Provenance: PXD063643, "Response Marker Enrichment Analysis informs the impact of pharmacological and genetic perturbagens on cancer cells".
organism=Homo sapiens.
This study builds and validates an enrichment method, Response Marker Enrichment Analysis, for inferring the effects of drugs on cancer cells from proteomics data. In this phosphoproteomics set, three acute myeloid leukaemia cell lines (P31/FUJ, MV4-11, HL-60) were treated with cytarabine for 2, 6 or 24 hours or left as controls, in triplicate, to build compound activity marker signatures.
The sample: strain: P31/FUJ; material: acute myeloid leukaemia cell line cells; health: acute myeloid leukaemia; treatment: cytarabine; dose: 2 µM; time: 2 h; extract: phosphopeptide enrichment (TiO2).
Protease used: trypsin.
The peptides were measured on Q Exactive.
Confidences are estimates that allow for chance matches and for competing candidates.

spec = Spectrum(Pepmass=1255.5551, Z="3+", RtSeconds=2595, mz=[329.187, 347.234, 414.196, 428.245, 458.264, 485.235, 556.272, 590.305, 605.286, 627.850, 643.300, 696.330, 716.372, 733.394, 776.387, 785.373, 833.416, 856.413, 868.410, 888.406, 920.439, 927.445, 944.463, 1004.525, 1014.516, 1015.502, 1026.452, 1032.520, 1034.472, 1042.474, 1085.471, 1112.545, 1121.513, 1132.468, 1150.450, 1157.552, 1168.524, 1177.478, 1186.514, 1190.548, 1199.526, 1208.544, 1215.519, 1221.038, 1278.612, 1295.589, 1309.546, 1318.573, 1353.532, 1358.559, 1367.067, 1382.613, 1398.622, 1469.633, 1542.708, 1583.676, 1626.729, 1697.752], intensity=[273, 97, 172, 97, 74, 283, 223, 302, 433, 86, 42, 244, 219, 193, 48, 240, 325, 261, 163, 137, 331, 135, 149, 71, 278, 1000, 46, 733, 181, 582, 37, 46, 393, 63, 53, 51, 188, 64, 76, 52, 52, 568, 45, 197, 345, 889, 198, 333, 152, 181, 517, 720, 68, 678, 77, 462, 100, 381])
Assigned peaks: 329.187 [b3+]; 347.234 [y3+]; 428.245 [b4+]; 458.264 [y4-NH3+]; 590.305 [y5+]; 605.286 [PAHPMA internal]; 716.372 [b7-NH3+]; 733.394 [b7+]; 776.387 [y6+]; 833.416 [y7+]; 920.439 [y8+]; 944.463 [b9-NH3+]; 1004.525 [a10+]; 1014.516 [b10-H2O+]; 1015.502 [b10-NH3+]; 1032.520 [b10+]; 1034.472 [y9+]; 1042.474 [b21-H3PO4++]; 1085.471 [y21-H2O++]; 1112.545 [b11-NH3+]; 1121.513 [y10+]; 1177.478 [y23-H2O++]; 1186.514 [y23++]; 1190.548 [y11-H2O+]; 1208.544 [y11+]; 1221.038 [y24-H3PO4++]; 1295.589 [y12+]; 1309.546 [y25-H2O++]; 1358.559 [y26-NH3++]; 1367.067 [y26++]; 1382.613 [y13+]; 1469.633 [y14+]; 1583.676 [y15+]; 1697.752 [y16+]
Peptide call: QSLVPAHPMAPPS(+79.97)PSTTSSNNNSSSSSNSGWDQLSK
Assignment confidence: medium, 65%
Competing matches: QSLVPAHPMAPPSPS(+79.97)TTSSNNNSSSSSNSGWDQLSK - very low, 10%; QSLVPAHPMAPPSPSTTS(+79.97)SNNNSSSSSNSGWDQLSK - very low, 5%; QSLVPAHPMAPPSPSTTSS(+79.97)NNNSSSSSNSGWDQLSK - very low, 5%
From protein: RNA-binding motif, single-stranded-interacting protein 1 (RBMS1, P29558); Position in protein: 26-61; Protein's organism: Homo sapiens; Neutral mass: 3763.643 Da